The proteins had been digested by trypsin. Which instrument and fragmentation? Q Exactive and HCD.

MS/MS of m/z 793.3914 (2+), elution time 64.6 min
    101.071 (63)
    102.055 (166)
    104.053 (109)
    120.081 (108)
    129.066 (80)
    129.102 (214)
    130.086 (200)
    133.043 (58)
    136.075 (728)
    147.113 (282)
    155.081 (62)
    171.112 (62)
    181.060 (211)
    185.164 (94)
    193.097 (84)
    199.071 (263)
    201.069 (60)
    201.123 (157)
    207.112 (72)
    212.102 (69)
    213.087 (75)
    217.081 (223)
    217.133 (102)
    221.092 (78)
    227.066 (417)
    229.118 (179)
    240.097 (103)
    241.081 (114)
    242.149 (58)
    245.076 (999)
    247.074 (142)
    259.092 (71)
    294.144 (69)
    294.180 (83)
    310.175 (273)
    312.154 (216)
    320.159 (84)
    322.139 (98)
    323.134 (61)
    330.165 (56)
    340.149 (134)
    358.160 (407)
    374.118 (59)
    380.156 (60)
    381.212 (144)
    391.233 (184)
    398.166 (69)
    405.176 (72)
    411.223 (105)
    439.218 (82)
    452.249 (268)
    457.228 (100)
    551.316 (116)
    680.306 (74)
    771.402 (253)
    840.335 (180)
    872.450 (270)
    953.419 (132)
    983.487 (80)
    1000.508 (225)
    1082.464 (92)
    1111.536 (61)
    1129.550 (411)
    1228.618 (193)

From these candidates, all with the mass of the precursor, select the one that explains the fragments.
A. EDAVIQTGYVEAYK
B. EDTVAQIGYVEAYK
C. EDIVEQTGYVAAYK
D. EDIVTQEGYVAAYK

C

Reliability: secure, 99%
Marked peaks:
- 147.113: y1
- 310.175: y2
- 381.212: y3
- 452.249: y4
- 551.316: y5
- 771.402: y7
- 872.450: y8
- 1000.508: y9
- 1129.550: y10
- 1228.618: y11
- 245.076: b2
- 358.160: b3
- 457.228: b4
- 129.102: y1-H2O
- 130.086: y1-NH3
- 983.487: y9-NH3
- 1111.536: y10-H2O
- 227.066: b2-H2O
- 340.149: b3-H2O
- 439.218: b4-H2O
- 102.055: a1
- 217.081: a2
- 330.165: a3
- 171.112: int VA
- 193.097: int GY-CO
- 201.123: int DI-CO
- 221.092: int GY
- 229.118: int DI
- 242.149: int VAA
- 320.159: int GYV
- 322.139: int TGY
- 101.071: immonium Q
- 136.075: immonium Y